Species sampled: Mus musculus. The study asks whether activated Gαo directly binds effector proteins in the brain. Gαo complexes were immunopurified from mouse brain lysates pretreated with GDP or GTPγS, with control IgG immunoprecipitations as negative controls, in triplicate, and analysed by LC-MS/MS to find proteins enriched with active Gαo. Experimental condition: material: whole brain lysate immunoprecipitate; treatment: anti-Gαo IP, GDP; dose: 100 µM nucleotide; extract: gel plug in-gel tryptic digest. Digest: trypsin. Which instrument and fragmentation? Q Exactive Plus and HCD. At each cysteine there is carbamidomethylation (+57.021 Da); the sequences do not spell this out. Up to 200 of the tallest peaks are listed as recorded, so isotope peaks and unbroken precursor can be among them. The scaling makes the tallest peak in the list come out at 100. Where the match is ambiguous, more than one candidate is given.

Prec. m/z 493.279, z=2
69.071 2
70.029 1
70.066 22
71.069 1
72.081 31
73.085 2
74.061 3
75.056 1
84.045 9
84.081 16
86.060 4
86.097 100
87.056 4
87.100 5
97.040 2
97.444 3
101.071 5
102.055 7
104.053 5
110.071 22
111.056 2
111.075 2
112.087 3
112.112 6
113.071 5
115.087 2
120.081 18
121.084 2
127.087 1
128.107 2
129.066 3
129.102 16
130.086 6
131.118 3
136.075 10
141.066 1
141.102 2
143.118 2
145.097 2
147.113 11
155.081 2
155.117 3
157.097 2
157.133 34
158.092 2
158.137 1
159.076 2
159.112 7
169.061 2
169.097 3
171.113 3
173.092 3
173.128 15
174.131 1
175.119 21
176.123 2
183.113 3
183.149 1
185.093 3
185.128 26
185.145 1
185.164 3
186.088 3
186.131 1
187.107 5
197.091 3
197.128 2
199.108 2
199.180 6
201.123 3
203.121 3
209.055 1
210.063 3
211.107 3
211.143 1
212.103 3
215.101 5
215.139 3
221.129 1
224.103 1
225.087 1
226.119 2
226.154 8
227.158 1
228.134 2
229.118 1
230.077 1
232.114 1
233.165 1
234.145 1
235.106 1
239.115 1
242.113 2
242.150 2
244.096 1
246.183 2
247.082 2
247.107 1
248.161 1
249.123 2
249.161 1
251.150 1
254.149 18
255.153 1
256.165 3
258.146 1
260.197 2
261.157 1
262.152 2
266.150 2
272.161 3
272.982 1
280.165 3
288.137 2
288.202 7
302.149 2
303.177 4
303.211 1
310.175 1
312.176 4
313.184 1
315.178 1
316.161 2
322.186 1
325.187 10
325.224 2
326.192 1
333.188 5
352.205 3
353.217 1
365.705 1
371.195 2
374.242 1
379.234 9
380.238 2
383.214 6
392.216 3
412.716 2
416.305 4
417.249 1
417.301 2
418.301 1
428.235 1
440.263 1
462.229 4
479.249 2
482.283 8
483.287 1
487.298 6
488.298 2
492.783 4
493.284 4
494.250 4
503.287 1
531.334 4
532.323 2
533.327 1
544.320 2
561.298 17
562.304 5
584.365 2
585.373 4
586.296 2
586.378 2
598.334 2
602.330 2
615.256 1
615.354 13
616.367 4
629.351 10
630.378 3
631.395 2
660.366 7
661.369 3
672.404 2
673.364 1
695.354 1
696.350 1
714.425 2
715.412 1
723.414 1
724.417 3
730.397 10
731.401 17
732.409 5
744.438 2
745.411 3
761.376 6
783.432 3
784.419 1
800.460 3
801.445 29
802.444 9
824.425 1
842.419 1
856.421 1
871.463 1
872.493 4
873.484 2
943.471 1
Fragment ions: y1 +R 175.119; y2 +H 312.176; y3 +A 383.214; y4 +V 482.283; y5 +F 629.351; y5^2 315.178; y6 +T 730.397; y6^2 365.705; b2 +AL 185.128; b3 +A 256.165; y1-NH3 158.092; y7-H2O 783.432; y7-H2O^2 392.216; a2 157.133; precursor^2 493.284; VA-CO internal 143.118; AT-CO internal 145.097; AT-H2O internal 155.081; VA internal 171.113; AT internal 173.092; TF-CO internal 221.129; TF internal 249.123; imm. V 72.081; imm. T 74.061; imm. L/I 86.097; imm. H 110.071; imm. R-NH3 112.087; imm. F 120.081; imm. V iso1 73.085; imm. L/I iso1 87.100; imm. H iso1 111.075; imm. F iso1 121.084; a2 iso1 158.137; y1 iso1 176.123; y4 iso1 483.287
Leading candidate: ALATFVAHR (very likely)
Modified residues: none; Molecular formula: C45H72N14O11; Calculated monoisotopic mass: 984.5505 Da; Matched intensity: 37%; Bonds covered: 7 of 8; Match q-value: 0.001; Measured neutral mass: 984.543 Da; Residues whose order the peaks leave open: A1-L2